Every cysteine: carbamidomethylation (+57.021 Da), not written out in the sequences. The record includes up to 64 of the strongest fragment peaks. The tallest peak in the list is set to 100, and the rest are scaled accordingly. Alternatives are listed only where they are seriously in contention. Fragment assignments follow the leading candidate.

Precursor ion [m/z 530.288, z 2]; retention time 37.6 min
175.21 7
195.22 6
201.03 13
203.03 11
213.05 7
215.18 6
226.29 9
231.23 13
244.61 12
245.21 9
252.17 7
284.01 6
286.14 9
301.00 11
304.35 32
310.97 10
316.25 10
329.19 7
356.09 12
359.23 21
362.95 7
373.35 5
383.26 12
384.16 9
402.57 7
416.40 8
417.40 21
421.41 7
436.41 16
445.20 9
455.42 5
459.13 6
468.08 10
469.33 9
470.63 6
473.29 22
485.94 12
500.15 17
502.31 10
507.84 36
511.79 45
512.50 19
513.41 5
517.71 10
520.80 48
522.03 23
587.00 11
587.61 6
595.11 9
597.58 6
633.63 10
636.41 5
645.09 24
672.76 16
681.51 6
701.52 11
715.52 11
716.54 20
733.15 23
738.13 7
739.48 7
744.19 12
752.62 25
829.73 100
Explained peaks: y1 = 175.21 | b2 = 231.23 | y2 = 304.35 | a3 = 316.25 | y3 = 417.40 | b4-H2O = 455.42 | b4 = 473.29 | b5-H2O or y4-H2O = 512.50 | precursor-H2O++ = 520.80 | y5 = 587.61 | y6 = 716.54 | y7 = 829.73
Assignment: TELEGLIER
ID confidence: 0.99
Also possible: n/a
Mods: none
Molecular formula: C45H78N12O17
Monoisotopic mass: 1058.5608 Da
Cleavages seen: 6 of 8
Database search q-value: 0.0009

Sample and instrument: Species of origin: Verticillium longisporum. Recorded for this sample: strain: Vl43; material: culture supernatant (exoproteome); medium: simulated xylem medium; time: 4 days in test medium after 4 days pre-culture. Enzymatic digestion was performed using trypsin. The instrument was LTQ Orbitrap Velos, and the fragmentation method was CID. Low-resolution MS/MS; allow 0.5 m/z on fragment masses.